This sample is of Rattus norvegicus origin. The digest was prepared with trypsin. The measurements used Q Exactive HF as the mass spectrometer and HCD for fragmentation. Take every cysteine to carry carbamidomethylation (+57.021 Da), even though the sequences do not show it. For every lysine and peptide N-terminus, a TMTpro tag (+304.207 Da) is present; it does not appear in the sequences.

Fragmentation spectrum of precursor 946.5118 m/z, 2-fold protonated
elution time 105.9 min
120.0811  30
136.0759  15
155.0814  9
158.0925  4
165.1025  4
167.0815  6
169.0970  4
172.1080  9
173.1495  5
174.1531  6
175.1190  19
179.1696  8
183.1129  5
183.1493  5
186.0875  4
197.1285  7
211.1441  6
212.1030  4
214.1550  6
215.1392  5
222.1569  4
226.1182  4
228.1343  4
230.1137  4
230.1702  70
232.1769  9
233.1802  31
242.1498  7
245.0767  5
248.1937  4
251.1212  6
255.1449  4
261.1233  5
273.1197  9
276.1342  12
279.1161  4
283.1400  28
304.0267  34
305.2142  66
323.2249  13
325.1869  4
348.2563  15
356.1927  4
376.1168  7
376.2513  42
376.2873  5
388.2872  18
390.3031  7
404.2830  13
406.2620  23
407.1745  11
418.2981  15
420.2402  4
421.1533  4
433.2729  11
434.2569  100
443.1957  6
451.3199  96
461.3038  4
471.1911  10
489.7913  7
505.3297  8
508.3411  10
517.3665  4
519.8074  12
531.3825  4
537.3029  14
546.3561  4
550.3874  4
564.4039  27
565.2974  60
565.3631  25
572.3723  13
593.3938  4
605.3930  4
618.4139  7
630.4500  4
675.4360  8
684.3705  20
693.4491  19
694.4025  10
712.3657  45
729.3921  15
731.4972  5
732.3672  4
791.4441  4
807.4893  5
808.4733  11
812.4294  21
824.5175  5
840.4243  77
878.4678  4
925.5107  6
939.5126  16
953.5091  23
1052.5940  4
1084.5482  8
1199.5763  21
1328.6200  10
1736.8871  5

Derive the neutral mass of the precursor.
The calculation (m/z − 1.00728) × 2 returns 1891.009 Da.

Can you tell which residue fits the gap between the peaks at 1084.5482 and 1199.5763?
The two peaks differ by 115.0281; this matches aspartate (D), residue mass 115.0269.

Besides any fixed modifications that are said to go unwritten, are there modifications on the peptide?
Negative.

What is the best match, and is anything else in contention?
EMFQIMDEIK (99%)

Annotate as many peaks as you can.
- 434.2569: b1
- 451.3199: y1
- 840.4243: b4
- 305.2142: whole tag
- 565.2974: b2
- 712.3657: b3
- 120.0811: F immonium
- 564.4039: y2
- 953.5091: b5
- 406.2620: a1
- 812.4294: a4
- 1199.5763: b7
- 684.3705: a3
- 693.4491: y3
- 939.5126: y5
- 537.3029: a2
- 276.1342: int. FQ
- 808.4733: y4
- 407.1745: int. MFQ
- 1328.6200: b8
- 1084.5482: b6
- 675.4360: y3-H2O
- 242.1498: int. QI
- 376.1168: int. MDE
- 925.5107: a5
- 214.1550: int. QI-CO
- 251.1212: int. MF-CO
- 245.0767: int. DE
- 279.1161: int. MF
- 1052.5940: y6
- 791.4441: y4-NH3

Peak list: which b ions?
b1, b2, b3, b4, b5, b6, b7 and b8.

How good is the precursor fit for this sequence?
The mass error is +0.5 ppm, as the calculated m/z is 946.5113.